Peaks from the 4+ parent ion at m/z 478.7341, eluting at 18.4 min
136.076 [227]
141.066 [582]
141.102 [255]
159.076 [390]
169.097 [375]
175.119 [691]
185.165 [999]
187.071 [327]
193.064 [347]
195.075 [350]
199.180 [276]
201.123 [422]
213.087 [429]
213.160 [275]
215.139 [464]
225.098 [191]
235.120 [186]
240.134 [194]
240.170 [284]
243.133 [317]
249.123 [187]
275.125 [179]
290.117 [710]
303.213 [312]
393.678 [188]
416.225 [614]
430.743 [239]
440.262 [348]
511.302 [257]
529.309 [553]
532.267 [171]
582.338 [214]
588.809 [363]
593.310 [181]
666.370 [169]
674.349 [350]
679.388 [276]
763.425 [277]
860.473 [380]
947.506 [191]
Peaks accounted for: 175.119 is y_1 | 593.310 is y_5 | 187.071 is b_2 | 416.225 is y_4-CH4SO | 529.309 is y_5-CH4SO | 666.370 is y_6-CH4SO | 763.425 is y_7-CH4SO | 860.473 is y_8-CH4SO | 947.506 is y_9-CH4SO | 159.076 is a_2
Potential peptides:
1. ADLPTEHHSPPHISAM(+15.99)R: 60%
Measured neutral mass: 1910.907 Da

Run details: Cleavage enzyme: trypsin. Precursor fragmentation: HCD.